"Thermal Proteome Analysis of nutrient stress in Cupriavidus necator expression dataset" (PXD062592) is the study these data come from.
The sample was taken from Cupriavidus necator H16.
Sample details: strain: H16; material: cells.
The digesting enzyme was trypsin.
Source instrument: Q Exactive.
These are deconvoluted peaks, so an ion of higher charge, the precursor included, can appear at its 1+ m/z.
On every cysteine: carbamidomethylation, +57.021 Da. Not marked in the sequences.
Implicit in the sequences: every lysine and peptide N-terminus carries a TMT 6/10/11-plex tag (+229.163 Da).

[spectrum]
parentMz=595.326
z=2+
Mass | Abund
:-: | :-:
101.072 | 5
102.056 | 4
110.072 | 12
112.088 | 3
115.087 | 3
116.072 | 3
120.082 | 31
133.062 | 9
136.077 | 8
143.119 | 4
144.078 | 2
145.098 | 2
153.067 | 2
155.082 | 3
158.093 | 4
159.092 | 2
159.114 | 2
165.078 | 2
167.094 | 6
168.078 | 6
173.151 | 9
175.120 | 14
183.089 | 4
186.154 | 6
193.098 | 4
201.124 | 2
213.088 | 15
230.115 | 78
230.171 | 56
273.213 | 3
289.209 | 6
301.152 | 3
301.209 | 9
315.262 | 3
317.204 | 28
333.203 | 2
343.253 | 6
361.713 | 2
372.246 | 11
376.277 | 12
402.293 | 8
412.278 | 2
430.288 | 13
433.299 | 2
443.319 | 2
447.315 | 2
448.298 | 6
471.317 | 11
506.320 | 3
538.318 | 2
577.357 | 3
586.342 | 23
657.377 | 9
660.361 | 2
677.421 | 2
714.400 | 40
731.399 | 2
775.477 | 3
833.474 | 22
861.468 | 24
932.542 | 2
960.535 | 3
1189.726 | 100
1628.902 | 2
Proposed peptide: AAVDAGFVPN
Confidence in the match: 99%
PTMs: only the fixed ones
Elemental formula: C51[13C]4H85N12[15N]O16
Explained intensity: 52%
Cleavages seen: 9 of 9
From protein: Electron transfer flavoprotein subunit alpha (fixB, Q0KDF9)
Protein positions: 230-239
Peptide ends: one end was not made by the enzyme
Order not fixed by the main ion series: none
Assignments: 133.062 [y1]; 230.115 [y2]; 301.209 [b1]; 372.246 [b2]; 471.317 [b3]; 586.342 [b4]; 657.377 [b5]; 714.400 [b6]; 861.468 [b7]; 960.535 [b8]; 213.088 [y2-NH3]; 273.213 [a1]; 443.319 [a3]; 833.474 [a7]; 932.542 [a8]; 120.082 [imm. F]; 230.171 [intact tag]